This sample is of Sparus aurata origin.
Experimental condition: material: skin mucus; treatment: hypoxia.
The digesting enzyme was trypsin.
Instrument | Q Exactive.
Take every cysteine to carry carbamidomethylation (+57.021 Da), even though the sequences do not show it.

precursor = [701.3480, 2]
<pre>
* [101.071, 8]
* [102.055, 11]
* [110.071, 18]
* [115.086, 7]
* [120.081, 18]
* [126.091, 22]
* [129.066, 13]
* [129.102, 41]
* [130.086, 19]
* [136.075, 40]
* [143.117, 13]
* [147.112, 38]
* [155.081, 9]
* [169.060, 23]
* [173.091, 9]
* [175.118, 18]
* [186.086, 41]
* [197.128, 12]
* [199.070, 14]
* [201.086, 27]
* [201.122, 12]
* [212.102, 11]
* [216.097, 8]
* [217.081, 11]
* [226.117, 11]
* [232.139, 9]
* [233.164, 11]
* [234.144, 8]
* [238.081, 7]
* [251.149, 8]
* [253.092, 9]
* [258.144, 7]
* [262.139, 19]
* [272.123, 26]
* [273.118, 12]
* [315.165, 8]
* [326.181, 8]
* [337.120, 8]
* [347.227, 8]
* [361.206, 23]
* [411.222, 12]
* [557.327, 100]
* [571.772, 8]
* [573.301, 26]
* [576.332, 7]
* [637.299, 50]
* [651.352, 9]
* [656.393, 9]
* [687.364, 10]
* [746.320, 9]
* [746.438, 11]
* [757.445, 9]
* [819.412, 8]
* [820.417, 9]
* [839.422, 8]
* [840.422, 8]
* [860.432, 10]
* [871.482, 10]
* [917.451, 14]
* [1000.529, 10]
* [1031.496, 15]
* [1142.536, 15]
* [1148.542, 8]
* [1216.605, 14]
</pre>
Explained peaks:
147.11 → y1
262.14 → y2
361.21 → y3
557.33 → y5
656.39 → y6
757.45 → y7
871.48 → y8
1000.53 → y9
1216.61 → y11
186.09 → b2
273.12 → b3
129.10 → y1-H2O
130.09 → y1-NH3
169.06 → b2-NH3
315.17 → int(NTV)
411.22 → int(PVVD)
101.07 → imm(Q)
102.06 → imm(E)
Sequences that fit:
- GQSEENTVPVVDK, 0.99
Modifications: none; Mass error: +2.2 ppm; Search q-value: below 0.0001